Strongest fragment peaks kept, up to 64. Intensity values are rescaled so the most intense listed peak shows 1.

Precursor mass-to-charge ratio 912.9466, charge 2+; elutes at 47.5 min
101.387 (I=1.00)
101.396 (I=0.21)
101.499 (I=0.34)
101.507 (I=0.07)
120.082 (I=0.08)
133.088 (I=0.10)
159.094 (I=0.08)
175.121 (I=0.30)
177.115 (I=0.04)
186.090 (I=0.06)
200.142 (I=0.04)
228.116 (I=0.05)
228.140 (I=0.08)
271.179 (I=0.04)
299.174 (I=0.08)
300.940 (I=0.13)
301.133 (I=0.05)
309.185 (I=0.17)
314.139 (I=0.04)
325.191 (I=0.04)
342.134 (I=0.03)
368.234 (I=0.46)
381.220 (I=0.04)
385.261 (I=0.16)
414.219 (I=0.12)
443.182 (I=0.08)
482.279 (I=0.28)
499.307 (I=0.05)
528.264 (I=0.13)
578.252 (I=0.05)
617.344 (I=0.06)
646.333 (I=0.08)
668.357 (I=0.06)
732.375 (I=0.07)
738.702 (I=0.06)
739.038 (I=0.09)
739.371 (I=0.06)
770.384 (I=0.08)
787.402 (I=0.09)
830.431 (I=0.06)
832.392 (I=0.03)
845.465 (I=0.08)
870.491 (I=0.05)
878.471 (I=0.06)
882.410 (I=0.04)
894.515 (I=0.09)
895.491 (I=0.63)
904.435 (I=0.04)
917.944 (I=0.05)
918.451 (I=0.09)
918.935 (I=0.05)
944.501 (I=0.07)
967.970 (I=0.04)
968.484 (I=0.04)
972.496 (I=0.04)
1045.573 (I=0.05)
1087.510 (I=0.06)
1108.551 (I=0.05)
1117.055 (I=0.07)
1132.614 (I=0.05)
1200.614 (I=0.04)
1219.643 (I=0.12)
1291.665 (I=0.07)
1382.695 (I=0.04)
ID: TPDEYSSTVIDSLNQR
Confidence: fairly confident
Competing matches: none close
Modified residues: none
Chemical formula: C76H121N21O31
Monoisotopic mass: 1823.8537 Da
Error: +13.6 ppm
Explained intensity: 13%
Backbone bonds with an ion: 9 of 15
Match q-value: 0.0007
Precursor neutral mass: 1823.879 Da
Cleavage: one end was not made by the enzyme
Peak labels:
175.121 y1
314.139 b3
443.182 b4
617.344 y5
732.375 y6
845.465 y7
904.435 precursor-NH3++
1045.573 y9
1132.614 y10
1219.643 y11
1382.695 y12

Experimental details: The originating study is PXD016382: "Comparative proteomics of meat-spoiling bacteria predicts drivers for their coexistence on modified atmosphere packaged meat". Sample conditions: material: bacterial cells; medium: meat simulation medium; time: exponential growth phase. Proteolysis was carried out with trypsin. The measurements used Q Exactive HF-X as the mass spectrometer and HCD for fragmentation.